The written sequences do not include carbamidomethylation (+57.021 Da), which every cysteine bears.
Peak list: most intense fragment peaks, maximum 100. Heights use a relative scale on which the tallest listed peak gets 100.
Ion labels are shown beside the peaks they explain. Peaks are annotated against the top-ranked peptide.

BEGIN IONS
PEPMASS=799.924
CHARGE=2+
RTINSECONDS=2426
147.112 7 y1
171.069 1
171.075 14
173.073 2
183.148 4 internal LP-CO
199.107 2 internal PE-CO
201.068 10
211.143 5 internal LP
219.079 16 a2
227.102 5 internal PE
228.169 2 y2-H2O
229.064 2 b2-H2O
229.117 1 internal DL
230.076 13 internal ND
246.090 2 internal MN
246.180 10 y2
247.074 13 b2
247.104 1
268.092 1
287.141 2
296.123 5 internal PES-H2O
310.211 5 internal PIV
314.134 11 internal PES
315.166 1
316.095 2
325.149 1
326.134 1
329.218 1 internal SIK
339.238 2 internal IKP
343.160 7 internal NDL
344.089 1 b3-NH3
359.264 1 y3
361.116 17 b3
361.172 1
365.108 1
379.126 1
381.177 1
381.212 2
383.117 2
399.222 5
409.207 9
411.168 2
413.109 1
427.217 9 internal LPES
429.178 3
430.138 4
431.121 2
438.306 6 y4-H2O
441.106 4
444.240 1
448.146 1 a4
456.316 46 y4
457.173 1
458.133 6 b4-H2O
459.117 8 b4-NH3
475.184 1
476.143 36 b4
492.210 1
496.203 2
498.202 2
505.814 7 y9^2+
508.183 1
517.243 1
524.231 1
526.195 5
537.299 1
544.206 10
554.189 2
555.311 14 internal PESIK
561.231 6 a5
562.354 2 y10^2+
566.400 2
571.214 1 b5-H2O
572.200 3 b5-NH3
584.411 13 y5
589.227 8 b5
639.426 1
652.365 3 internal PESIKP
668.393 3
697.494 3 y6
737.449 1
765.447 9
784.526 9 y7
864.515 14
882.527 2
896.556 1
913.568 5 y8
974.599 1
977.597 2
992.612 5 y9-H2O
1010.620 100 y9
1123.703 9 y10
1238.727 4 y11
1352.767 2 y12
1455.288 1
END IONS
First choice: N[Deamidated]MNDLPESIKPIVK (0.90); NMN[Deamidated]DLPESIKPIVK (0.05)
Positional isomers that this scan does not fully resolve.
PTMs: deamidation on N1; Formula: C70H119N17O23S; Monoisotopic mass: 1597.8385 Da; Bond coverage: 12 of 13; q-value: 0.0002; From protein: ATP synthase subunit alpha (atpA, A5FL34); Position in protein: 320-333; Taxon: Flavobacterium johnsoniae; Neutral mass: 1597.833 Da

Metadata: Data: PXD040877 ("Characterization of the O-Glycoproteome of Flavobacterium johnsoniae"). Sample source (organism): Flavobacterium johnsoniae UW101. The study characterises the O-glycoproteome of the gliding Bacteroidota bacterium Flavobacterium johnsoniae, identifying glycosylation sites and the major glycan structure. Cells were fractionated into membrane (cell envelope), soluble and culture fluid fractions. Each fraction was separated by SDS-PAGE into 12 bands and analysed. Recorded for this sample: strain: UW101; extract: SDS-PAGE gel bands, trypsin digest. Digestion was done with trypsin. Tandem mass spectra were obtained on Orbitrap Fusion Lumos.